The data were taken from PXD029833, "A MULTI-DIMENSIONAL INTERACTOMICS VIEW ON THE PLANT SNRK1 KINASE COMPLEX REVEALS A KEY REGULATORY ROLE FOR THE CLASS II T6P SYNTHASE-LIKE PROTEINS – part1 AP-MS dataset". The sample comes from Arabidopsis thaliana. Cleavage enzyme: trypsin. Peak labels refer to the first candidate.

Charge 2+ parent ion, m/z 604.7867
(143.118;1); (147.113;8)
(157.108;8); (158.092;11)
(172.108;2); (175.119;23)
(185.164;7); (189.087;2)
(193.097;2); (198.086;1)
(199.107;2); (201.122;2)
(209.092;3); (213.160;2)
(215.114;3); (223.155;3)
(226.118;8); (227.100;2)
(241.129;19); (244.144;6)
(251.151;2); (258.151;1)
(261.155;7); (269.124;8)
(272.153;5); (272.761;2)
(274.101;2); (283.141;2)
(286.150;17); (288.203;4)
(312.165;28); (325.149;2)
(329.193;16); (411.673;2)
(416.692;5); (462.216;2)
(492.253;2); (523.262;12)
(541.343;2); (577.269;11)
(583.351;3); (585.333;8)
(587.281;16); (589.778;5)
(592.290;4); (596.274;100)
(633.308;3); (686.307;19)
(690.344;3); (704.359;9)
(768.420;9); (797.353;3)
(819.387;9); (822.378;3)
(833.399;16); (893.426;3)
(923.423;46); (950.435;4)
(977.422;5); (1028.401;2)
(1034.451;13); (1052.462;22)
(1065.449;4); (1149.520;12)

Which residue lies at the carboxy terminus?
R, arginine.

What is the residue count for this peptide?
A total of 11 residues.

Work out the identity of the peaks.
ion	m/z
y1	175.119
y5	523.262
y9	923.423
y9^2	462.216
y10	1052.462
b2	286.150
b6	686.307
b9	977.422
b10	1034.451
y1-H2O	157.108
y1-NH3	158.092
y2-NH3	215.114
b2-NH3	269.124
prec-NH3^2	596.274

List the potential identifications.
REPSSEFSGGR, probability 0.98

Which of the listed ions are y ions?
y1, y5, y9 and y10.

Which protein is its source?
Translation initiation factor IF3-1, mitochondrial (IF3-1, Q6NLP2), residues 320 to 330; the same sequence is also encoded elsewhere (other genes: 4).

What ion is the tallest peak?
It is prec-NH3^2 at m/z 596.274: the whole peptide after loss of ammonia.